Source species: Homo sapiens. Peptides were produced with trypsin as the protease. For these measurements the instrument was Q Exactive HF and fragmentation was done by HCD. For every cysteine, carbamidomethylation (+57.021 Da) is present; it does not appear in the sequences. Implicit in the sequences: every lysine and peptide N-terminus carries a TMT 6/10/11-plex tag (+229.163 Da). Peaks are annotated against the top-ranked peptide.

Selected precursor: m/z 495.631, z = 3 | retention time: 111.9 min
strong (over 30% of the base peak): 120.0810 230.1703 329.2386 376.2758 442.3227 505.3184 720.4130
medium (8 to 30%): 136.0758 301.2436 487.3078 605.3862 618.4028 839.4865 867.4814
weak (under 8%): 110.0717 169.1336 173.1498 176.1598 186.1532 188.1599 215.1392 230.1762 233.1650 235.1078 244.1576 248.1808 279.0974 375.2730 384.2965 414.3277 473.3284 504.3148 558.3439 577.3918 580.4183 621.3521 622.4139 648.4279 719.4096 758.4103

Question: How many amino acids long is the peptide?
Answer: 8 residues in total.

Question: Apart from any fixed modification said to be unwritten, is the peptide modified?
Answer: No, there is none to report.

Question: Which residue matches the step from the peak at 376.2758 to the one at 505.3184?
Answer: The step is 129.0426; glutamate (E) has residue mass 129.0426 and matches it.

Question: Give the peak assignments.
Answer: 376.2758 (y_1 +K), 505.3184 (y_2 +E), 618.4028 (y_3 +I), 329.2386 (b_1 +V), 442.3227 (b_2 +I), 605.3862 (b_3 +Y), 720.4130 (b_4 +D), 867.4814 (b_5 +F), 487.3078 (y_2-H2O), 244.1576 (y_2-H2O++), 301.2436 (a_1), 414.3277 (a_2), 577.3918 (a_3), 839.4865 (a_5), 279.0974 (YD internal), 120.0810 (immonium F), 136.0758 (immonium Y), 230.1703 (intact tag)

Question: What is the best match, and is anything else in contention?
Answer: VIYDFIEK (high, 99%)

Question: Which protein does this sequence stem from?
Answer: Actin nucleation-promoting factor WASL (WASL, O00401), residues 254 to 261.

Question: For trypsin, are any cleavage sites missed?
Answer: Zero missed sites.

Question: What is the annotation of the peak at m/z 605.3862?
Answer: Ion b_3 is the peak at m/z 605.3862: the first 3 residues (VIY), charge 1+.